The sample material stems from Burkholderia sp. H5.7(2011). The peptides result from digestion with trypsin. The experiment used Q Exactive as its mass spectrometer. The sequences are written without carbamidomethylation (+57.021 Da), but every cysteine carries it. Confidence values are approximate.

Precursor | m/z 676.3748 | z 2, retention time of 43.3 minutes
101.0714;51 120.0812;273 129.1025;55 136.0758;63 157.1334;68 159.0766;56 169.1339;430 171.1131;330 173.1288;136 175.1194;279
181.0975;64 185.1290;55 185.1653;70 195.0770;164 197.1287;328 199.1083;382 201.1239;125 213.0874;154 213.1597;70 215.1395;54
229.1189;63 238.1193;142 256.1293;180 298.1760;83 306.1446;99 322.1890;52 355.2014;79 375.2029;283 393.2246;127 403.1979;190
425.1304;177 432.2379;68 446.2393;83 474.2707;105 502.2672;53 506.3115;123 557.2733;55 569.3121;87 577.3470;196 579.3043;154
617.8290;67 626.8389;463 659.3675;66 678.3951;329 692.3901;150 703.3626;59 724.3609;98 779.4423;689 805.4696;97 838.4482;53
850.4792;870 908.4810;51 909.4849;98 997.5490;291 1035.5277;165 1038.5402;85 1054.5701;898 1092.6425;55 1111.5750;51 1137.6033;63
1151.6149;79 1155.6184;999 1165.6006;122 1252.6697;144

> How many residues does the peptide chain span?
Its length is 13 residues.

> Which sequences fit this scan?
VPTGFATTALAFR
Certainty: 99%

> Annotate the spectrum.
F immonium 120.0812
AL-CO internal 157.1334
TG internal 159.0766
a2 169.1339
PT-CO internal 171.1131
y1 175.1194
PT-H2O internal 181.0975
AL internal 185.1290
b2 197.1287
PT internal 199.1083
PTG-H2O internal 238.1193
PTG internal 256.1293
b3 298.1760
TGF internal 306.1446
y2 322.1890
b4 355.2014
y3 393.2246
PTGF internal 403.1979
a5 474.2707
b5 502.2672
y4 506.3115
y11-H2O²⁺ 569.3121
y5 577.3470
y12-H2O²⁺ 617.8290
y12²⁺ 626.8389
y6 678.3951
y7 779.4423
y8 850.4792
y9 997.5490
y10 1054.5701
y11-H2O 1137.6033
y11 1155.6184
y12 1252.6697

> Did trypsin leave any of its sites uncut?
Missed cleavages: none.

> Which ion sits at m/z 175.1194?
The ion observed at m/z 175.1194 is y1. It represents the last residue (R), charge 1+.

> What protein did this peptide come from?
Phosphoenolpyruvate synthase (DPR02_25205, A0AAQ0JHV1, Burkholderia cepacia), residues 49 to 61 (other genes whose proteins hold it: 14).